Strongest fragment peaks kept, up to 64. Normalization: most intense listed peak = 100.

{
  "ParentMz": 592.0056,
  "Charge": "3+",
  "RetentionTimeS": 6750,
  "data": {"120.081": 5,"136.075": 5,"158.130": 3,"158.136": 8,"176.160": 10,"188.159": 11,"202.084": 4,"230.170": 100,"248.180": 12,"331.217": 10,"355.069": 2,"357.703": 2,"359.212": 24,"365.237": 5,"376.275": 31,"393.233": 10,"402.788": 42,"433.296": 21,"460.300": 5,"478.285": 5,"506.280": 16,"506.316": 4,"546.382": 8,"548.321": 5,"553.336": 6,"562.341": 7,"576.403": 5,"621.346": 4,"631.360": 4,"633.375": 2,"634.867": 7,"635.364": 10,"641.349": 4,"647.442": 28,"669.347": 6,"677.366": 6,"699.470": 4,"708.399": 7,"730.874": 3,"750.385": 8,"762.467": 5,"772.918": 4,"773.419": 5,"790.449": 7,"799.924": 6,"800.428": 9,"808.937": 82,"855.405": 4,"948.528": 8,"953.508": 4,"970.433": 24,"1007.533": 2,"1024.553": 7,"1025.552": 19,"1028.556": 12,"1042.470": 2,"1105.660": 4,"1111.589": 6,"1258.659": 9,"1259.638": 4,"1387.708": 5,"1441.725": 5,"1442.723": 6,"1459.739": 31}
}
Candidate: [TMT6plex]-EFYGEDAK[TMT6plex]K[TMT6plex]
Confidence: 0.99
Other contenders: none
Formula: C73[13C]12H131N14[15N]3O23
Bond coverage: 6 of 8
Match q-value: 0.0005
Organism: Homo sapiens
Marked peaks:
| m/z | ion |
|---|---|
| 120.08 | Imm-F |
| 136.08 | Imm-Y |
| 230.17 | intact tag |
| 331.22 | a1 |
| 359.21 | b1 |
| 376.28 | y1 |
| 402.79 | y3++ |
| 460.30 | y4++ |
| 478.29 | a2 |
| 506.28 | b2 |
| 553.34 | y6++ |
| 634.87 | y7++ |
| 635.36 | y7++ M+1 |
| 641.35 | a3 |
| 669.35 | b3 |
| 708.40 | y8++ |
| 855.41 | b5 |
| 970.43 | b6 |
| 1105.66 | y6 |

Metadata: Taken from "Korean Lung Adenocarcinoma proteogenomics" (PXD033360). Sampled organism(s): Homo sapiens. Conditions of this sample: material: lung tissue; clinical group: never-smoker lung adenocarcinoma without EGFR or ALK alteration; extract: tryptic peptides, high-pH reversed-phase fraction, global proteome; fraction: 12. Peptides were generated by digestion with trypsin. Instrument: Q Exactive, HCD.